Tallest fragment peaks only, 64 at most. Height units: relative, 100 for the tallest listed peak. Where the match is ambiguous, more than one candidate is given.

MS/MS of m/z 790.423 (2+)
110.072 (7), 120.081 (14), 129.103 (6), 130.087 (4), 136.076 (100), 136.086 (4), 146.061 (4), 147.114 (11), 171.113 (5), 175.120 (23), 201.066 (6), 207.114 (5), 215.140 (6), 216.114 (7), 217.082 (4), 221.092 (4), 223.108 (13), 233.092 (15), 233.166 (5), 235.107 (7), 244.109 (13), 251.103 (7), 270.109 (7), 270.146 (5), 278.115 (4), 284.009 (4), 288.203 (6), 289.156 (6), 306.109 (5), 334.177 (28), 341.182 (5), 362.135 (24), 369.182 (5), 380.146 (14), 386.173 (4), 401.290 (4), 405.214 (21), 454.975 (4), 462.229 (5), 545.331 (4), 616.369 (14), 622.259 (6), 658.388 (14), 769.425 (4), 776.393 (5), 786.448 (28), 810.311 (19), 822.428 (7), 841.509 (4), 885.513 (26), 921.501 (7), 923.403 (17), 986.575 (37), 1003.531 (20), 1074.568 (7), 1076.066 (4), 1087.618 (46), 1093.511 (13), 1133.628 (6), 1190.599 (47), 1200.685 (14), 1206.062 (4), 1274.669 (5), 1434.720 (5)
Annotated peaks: 175.120 (y1 +R); 288.203 (y2 +I); 401.290 (y3 +L); 658.388 (y5 +QQ[+0.9840]); 786.448 (y6 +Q); 885.513 (y7 +V); 986.575 (y8 +T); 1087.618 (y9 +T); 1200.685 (y10 +L); 251.103 (b2 +YS); 380.146 (b3 +E); 769.425 (y6-NH3); 233.092 (b2-H2O); 362.135 (b3-H2O); 776.393 (b7-H2O); 223.108 (a2); 215.140 (int LT); 217.082 (int SE); 136.076 (Y immonium)
Top candidate: YSELTTVQQQ[+0.9840]LIR
Chance of being right: 55%
Next best: YSELTTVQQ[+0.9840]QLIR 45%
Protein match: Exportin-T (XPOT, O43592)

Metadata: The sample originates from Homo sapiens. Experimental condition: strain: HEK293T; material: cells; method: Q Exactive, data-dependent MS/MS. The proteins underwent trypsin digestion. Fragmentation mode: HCD.